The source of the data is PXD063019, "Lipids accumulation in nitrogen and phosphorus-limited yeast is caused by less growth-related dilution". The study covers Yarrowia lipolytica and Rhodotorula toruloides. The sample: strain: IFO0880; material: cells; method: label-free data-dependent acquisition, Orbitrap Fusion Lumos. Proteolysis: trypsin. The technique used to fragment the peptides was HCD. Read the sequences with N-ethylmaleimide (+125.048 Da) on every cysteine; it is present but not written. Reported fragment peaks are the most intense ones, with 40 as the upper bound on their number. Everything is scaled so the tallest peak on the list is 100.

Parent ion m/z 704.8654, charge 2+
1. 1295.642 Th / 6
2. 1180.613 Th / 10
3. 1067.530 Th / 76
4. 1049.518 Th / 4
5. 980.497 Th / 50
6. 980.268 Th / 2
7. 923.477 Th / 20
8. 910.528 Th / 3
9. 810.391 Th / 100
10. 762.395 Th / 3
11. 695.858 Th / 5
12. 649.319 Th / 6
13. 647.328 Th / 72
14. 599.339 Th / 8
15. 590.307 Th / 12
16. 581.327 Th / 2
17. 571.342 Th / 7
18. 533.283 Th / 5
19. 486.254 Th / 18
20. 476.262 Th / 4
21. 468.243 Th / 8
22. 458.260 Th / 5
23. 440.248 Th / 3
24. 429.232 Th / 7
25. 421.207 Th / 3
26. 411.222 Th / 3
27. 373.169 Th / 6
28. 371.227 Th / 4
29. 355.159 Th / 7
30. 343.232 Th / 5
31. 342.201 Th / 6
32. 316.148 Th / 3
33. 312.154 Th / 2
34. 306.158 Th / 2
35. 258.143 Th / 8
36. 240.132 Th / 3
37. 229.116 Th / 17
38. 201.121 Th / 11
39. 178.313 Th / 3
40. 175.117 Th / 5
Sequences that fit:
1. LDISGLYGGGGLMR, 0.99
PTMs: none; Precursor error: -1.3 ppm; Bonds covered: 12 of 13; Precursor neutral mass: 1407.716 Da
Annotation: 175.117 [y1], 306.158 [y2], 476.262 [y4], 533.283 [y5], 590.307 [y6], 647.328 [y7], 810.391 [y8], 923.477 [y9], 980.497 [y10], 1067.530 [y11], 1180.613 [y12], 1295.642 [y13], 229.116 [b2], 342.201 [b3], 429.232 [b4], 486.254 [b5], 599.339 [b6], 762.395 [b7], 1049.518 [y11-H2O], 411.222 [b4-H2O], 468.243 [b5-H2O], 581.327 [b6-H2O], 201.121 [a2], 458.260 [a5], 571.342 [a6], 695.858 [parent-H2O++], 240.132 [ISG-H2O internal], 258.143 [ISG internal], 316.148 [DIS internal], 371.227 [ISGL internal], 373.169 [DISG internal], 421.207 [SGLY internal]